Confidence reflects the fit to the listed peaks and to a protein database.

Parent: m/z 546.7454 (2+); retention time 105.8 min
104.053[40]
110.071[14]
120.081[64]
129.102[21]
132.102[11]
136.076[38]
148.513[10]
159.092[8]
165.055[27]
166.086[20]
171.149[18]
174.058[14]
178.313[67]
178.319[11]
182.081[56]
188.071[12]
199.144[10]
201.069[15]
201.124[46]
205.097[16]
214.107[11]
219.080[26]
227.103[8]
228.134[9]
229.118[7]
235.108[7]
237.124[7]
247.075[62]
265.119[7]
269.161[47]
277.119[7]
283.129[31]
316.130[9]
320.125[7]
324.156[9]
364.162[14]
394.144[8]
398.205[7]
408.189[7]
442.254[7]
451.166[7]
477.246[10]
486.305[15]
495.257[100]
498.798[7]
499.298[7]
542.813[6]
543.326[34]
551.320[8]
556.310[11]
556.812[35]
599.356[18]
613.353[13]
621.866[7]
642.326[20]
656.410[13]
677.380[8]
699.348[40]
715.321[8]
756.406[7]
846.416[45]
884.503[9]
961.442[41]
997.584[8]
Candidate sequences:
#1 MDFGFPEHL (99%)
Modifications: none | Chemical formula: C51H69N11O14S | Precursor mass error: +1.5 ppm | Explained intensity: 45% | Bond coverage: 8 of 8 | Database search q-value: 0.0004 | Protein match: Cholesteryl ester transfer protein (CETP, P11597) | Neutral mass: 1091.476 Da | Cleavage: one end was not made by the enzyme
Explained peaks: imm(M) = 104.053, imm(H) = 110.071, imm(F) = 120.081, y1 = 132.102, internal-FG = 205.097, a2 = 219.080, internal-PE = 227.103, b2 = 247.075, y2 = 269.161, internal-DFG = 320.125, internal-PEH = 364.162, b3 = 394.144, y3 = 398.205, b4 = 451.166, y4-H2O = 477.246, y4 = 495.257, y5 = 642.326, y6 = 699.348, y7 = 846.416, y8 = 961.442

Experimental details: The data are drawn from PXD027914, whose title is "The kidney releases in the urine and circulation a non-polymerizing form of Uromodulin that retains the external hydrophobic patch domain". The origin of the sample is Homo sapiens. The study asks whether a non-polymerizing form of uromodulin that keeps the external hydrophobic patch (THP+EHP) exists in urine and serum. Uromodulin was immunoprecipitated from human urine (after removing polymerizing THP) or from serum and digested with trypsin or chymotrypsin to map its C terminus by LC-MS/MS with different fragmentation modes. Conditions of this sample: method: Orbitrap Fusion Lumos, chymotrypsin digest, EThcD. Proteins were proteolysed with chymotrypsin. Fragmentation technique: HCD.